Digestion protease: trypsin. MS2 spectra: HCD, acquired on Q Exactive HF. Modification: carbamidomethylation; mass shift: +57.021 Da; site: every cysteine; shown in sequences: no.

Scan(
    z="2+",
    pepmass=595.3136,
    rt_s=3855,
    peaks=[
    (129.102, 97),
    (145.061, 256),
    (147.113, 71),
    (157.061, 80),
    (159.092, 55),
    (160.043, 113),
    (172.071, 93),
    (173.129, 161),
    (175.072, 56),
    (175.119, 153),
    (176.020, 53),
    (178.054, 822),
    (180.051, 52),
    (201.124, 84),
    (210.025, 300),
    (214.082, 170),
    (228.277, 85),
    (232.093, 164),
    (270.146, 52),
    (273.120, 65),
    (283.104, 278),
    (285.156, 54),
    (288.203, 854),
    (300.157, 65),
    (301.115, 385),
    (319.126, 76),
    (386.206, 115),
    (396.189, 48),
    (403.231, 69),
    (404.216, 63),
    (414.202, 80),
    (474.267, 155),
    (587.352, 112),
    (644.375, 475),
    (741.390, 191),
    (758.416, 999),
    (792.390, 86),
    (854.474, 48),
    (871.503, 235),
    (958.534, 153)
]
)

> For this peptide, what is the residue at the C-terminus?
Residue: arginine (R).

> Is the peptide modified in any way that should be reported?
No, nothing to report.

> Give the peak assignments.
175.119 is y1 | 288.203 is y2 | 403.231 is y3 | 474.267 is y4 | 587.352 is y5 | 644.375 is y6 | 758.416 is y7 | 871.503 is y8 | 958.534 is y9 | 145.061 is b2 | 232.093 is b3 | 319.126 is b4 | 386.206 is y3-17 | 741.390 is y7-17 | 854.474 is y8-17 | 214.082 is b3-18 | 301.115 is b4-18 | 414.202 is b5-18 | 157.061 is int. SS-18 | 172.071 is int. NG | 173.129 is int. SI-28 | 175.072 is int. SS | 201.124 is int. SI | 285.156 is int. ING | 300.157 is int. LAD

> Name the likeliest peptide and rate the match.
SGSSINGLADLR, probability 0.99

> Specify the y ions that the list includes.
y1, y2, y3, y4, y5, y6, y7, y8 and y9.

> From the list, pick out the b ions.
b2, b3 and b4.

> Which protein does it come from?
Transferrin (LOC112464593, A0A6J1R3S6, Temnothorax curvispinosus), residues 471 to 482 (shared; other genes: 1).

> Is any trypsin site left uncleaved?
There are none.